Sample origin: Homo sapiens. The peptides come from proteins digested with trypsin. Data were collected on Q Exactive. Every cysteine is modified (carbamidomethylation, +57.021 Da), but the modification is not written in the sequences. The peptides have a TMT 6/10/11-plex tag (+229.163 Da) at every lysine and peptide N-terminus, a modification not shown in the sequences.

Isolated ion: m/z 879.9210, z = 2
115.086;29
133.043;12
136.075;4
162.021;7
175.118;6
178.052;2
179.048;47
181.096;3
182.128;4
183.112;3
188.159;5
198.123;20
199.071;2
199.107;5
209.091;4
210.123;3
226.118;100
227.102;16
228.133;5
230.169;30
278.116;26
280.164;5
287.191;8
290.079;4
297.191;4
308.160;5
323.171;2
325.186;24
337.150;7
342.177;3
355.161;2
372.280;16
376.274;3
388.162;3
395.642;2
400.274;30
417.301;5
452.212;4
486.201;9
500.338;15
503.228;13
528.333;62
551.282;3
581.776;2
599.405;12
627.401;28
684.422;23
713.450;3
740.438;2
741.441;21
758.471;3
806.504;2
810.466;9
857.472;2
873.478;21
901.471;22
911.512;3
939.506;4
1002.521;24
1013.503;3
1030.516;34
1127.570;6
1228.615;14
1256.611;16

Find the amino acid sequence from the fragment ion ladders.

With a charge of 2+, the precursor at m/z 879.9210 amounts to 1757.827 Da as a neutral molecule.

y series, reading in from the C-terminus, initial value water plus a proton (19.018):
y1 179.048: +160.030 = C(+57.02)
y2 278.116: +99.068 = V
y4 503.228: +225.112 = maybe P + Q; order not shown
From the last y ion up to MH+: 1255.61 = a gap, not read here

b ions in order from the N-terminus, measured from a proton (1.007):
b1 287.191: +286.184 = G with the terminal +229.16
b2 400.274: +113.083 = L/I
b3 528.333: +128.059 = Q
b4 627.401: +99.068 = V
b5 684.422: +57.021 = G
b6 741.441: +57.019 = G
b7 901.471: +160.030 = C(+57.02)
b8 1030.516: +129.045 = E
b9 1127.570: +97.054 = P
b10 1256.611: +129.041 = E

From these steps alone: GLQVGGCEPE<225.112>VC. Read L as L or I.

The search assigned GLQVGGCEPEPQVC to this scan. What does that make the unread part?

Gap 225.112 -> PQ (225.111)
Total: 1757.828 Da calculated, 1757.827 Da from the precursor.

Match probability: 99%
Annotation: internal PQ = 226.118, b3 = 528.333, y1 = 179.048, b8 = 1030.516, tag ion = 230.169, b2 = 400.274, b4 = 627.401, y2 = 278.116, internal PQV = 325.186, a8 = 1002.521, b5 = 684.422, b7 = 901.471, a7 = 873.478, b6 = 741.441, internal PQ-28 = 198.123, a2 = 372.280, b10 = 1256.611, internal EP = 227.102, a3 = 500.338, a10 = 1228.615, y4 = 503.228, a4 = 599.405, immonium C(cam) = 133.043, y4-17 = 486.201, b1 = 287.191, internal EPQ-18 = 337.150, b9 = 1127.570, internal EP-28 = 199.107, internal QV = 228.133, internal PEPQ = 452.212, internal EP-18 = 209.091, internal CE = 290.079, a6 = 713.450, internal PEPQV = 551.282, y3-18 = 388.162, internal QVGG = 342.177, internal EPQ = 355.161